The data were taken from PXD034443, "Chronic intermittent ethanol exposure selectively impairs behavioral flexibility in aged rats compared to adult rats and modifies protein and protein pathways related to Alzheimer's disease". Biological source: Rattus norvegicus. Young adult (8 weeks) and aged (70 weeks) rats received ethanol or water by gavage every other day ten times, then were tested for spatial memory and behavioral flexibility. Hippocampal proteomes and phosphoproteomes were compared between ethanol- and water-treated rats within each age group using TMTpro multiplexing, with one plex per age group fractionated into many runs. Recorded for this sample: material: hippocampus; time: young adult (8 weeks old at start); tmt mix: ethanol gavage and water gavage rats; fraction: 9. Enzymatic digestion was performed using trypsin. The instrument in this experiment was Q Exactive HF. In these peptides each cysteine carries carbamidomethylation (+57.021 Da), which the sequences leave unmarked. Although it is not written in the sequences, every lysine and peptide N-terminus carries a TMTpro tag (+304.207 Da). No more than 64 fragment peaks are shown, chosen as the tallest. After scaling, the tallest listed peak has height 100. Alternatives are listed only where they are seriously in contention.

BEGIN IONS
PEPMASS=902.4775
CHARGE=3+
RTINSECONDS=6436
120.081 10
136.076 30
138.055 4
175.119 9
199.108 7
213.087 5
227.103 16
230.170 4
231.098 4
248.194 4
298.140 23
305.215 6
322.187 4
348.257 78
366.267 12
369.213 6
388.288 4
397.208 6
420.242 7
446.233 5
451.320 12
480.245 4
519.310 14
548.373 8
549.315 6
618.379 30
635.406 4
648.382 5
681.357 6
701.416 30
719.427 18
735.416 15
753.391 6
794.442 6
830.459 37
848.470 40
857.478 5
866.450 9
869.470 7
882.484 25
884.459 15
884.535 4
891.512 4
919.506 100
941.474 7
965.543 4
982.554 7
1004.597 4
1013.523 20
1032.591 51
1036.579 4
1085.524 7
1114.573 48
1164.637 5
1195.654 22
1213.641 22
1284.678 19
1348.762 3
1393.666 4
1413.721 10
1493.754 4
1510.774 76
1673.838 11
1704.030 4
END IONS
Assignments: 175.12 y1 +R, 322.19 y2 +F, 549.32 y4 +NL, 648.38 y5 +V, 735.42 y6 +S, 882.48 y7 +F, 1013.52 y8 +M, 1114.57 y9 +T, 1213.64 y10 +V, 1284.68 y11 +A, 1413.72 y12 +E, 1510.77 y13 +P, 1673.84 y14 +Y, 420.24 b1 +D, 519.31 b2 +V, 618.38 b3 +V, 719.43 b4 +T, 848.47 b5 +E, 919.51 b6 +A, 1032.59 b7 +I, 1195.65 b8 +Y, 1493.75 y13-NH3, 701.42 b4-H2O, 830.46 b5-H2O, 891.51 a6, 1004.60 a7, 199.11 internal-PE-CO, 213.09 internal-TE-H2O, 227.10 internal-PE, 231.10 internal-TE, 298.14 internal-PEA, 397.21 internal-PEAV, 120.08 immonium F, 136.08 immonium Y, 305.22 tag ion
Rank 1: DVVTEAIYPEAVTMFSVNLFR
Assignment confidence: secure
Other candidates: none
Modified residues: only the fixed ones
Chemical formula: C118[13C]7H194N26[15N]2O36S
Calculated monoisotopic mass: 2704.4107 Da
Error: -0.0 ppm
Intensity explained: 75%
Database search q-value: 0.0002
Measured neutral mass: 2704.411 Da
Order not fixed by the main ion series: N18-L19